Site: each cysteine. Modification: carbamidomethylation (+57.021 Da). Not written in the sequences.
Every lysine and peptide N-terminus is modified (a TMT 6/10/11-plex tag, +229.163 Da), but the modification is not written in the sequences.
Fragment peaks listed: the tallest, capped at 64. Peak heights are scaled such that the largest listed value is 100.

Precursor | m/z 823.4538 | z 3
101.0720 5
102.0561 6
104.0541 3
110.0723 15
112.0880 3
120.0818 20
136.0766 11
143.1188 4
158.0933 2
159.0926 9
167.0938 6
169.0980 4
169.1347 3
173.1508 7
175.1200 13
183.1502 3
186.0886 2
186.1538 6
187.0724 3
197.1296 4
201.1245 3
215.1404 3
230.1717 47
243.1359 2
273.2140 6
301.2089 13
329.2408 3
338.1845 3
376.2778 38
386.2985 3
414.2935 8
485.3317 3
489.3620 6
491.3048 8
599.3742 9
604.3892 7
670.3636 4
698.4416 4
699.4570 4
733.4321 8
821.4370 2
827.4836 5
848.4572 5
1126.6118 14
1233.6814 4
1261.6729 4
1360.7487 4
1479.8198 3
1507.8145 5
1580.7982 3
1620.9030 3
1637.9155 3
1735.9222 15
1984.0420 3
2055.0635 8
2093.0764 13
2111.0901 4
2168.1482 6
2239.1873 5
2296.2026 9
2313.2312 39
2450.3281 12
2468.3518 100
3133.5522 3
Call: none found

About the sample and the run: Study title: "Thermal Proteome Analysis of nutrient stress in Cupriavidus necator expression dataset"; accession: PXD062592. Species of origin: Cupriavidus necator H16. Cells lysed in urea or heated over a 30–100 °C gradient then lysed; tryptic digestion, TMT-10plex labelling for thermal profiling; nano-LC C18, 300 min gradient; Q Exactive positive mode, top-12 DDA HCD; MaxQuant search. The sample: strain: H16; material: cells. The protein sample was treated with trypsin for digestion. Data acquired on Q Exactive. The software merged each recognised isotope cluster into one peak at charge 1.